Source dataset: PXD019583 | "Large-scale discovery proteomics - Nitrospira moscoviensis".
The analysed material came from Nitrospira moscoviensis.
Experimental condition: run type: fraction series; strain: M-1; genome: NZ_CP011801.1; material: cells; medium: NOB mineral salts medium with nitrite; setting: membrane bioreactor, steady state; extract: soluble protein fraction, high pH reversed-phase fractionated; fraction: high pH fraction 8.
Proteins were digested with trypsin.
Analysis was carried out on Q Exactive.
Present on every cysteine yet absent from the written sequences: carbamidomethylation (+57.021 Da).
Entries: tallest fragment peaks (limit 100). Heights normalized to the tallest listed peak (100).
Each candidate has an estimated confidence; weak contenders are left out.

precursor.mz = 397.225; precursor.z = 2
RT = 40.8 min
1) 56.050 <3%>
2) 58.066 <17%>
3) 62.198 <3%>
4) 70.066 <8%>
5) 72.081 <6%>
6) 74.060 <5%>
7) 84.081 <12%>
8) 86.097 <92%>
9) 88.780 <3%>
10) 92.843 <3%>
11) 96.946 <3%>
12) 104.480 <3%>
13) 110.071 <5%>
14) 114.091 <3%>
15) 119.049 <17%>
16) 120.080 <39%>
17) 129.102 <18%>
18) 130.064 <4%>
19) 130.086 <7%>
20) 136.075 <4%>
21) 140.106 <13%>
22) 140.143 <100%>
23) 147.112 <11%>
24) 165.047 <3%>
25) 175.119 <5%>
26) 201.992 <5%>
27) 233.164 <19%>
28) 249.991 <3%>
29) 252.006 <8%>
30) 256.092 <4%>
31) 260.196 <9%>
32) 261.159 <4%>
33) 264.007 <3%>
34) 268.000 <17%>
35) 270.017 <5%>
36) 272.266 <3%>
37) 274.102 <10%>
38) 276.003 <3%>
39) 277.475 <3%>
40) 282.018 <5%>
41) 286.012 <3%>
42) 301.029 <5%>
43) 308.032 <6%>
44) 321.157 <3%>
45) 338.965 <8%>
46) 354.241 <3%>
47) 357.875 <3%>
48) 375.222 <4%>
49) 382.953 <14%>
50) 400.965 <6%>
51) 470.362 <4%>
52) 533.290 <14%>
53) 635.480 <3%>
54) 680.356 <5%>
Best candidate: LFGTDLK
Confidence: near certain, 99%
Modifications: none; Elemental formula: C37H60N8O11; Explained intensity: 45%; Bond coverage: 5 of 6; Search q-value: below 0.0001; Taxon: Nitrospira moscoviensis; Observed mass: 792.435 Da
Fragment matches: 74.060 imm(T), 84.081 imm(K-NH3), 86.097 imm(L/I), 120.080 imm(F), 129.102 y1-H2O, 130.086 y1-NH3, 147.112 y1, 233.164 a2, 256.092 internal GTD-H2O, 260.196 y2, 261.159 b2, 274.102 internal GTD, 375.222 y3, 533.290 y5, 680.356 y6